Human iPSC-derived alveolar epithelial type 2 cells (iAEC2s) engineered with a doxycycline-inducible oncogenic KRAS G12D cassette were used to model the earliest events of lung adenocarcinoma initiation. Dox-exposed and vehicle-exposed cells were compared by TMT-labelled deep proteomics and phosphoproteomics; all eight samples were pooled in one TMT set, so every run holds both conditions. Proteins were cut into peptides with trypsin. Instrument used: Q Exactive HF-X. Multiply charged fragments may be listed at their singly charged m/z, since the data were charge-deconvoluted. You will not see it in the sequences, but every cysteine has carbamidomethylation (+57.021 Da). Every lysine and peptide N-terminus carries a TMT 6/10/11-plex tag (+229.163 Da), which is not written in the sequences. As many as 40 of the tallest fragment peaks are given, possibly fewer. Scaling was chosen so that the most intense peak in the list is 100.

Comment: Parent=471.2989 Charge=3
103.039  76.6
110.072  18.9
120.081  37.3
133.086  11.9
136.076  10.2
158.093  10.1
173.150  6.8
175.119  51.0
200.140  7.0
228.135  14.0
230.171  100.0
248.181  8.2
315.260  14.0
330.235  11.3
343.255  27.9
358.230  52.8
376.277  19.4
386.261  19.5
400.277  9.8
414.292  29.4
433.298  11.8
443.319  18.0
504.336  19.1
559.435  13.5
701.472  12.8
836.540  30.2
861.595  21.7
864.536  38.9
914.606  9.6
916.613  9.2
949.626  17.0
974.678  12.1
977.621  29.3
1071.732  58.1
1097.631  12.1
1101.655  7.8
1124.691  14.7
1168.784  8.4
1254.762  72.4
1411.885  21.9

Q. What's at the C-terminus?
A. R, that is, arginine.

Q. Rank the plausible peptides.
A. KNYIFLR 98%

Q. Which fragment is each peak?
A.
- 120.08: imm. F
- 136.08: imm. Y
- 158.09: y_1-NH3
- 175.12: y_1
- 230.17: whole tag
- 559.44: a_1
- 701.47: b_2
- 836.54: a_3
- 864.54: b_3
- 949.63: a_4
- 977.62: b_4
- 1124.69: b_5
- 1411.89: precursor

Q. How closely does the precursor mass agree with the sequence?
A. Error in ppm: -0.3 (calculated m/z 471.2990).

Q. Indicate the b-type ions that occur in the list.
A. b2, b3, b4 and b5.